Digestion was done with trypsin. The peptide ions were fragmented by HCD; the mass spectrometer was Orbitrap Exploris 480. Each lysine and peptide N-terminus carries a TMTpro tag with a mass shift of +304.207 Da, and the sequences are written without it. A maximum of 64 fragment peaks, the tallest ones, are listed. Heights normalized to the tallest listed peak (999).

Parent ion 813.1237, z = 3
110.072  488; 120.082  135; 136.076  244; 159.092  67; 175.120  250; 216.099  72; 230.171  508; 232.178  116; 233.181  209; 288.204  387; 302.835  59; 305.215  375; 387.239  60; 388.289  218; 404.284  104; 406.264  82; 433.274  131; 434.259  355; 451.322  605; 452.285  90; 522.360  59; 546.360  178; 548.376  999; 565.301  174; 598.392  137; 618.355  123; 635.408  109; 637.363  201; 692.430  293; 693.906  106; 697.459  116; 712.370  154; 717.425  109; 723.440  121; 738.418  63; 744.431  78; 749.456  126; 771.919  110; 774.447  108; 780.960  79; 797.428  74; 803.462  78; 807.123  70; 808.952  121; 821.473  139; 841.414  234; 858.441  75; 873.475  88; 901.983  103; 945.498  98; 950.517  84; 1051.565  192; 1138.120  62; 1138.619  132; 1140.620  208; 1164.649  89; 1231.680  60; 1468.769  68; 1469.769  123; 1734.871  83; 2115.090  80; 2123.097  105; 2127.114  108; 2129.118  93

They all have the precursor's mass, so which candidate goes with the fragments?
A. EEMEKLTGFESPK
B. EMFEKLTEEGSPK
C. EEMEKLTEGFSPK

B, that is, EMFEKLTEEGSPK. Matched b and y ions: 6 for A, 19 for B and 6 for C.

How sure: 99%
Explained peaks: 120.082 is immonium F | 305.215 is cleaved tag | 406.264 is a1 | 434.259 is b1 | 451.322 is y1 | 548.376 is y2 | 565.301 is b2 | 635.408 is y3 | 637.363 is b5^2 | 692.430 is y4 | 693.906 is b6^2 | 712.370 is b3 | 744.431 is b7^2 | 803.462 is y5-18 | 807.123 is precursor-18^3 | 808.952 is b8^2 | 821.473 is y5 | 841.414 is b4 | 873.475 is b9^2 | 901.983 is b10^2 | 945.498 is b11^2 | 950.517 is y6 | 1051.565 is y7 | 1164.649 is y8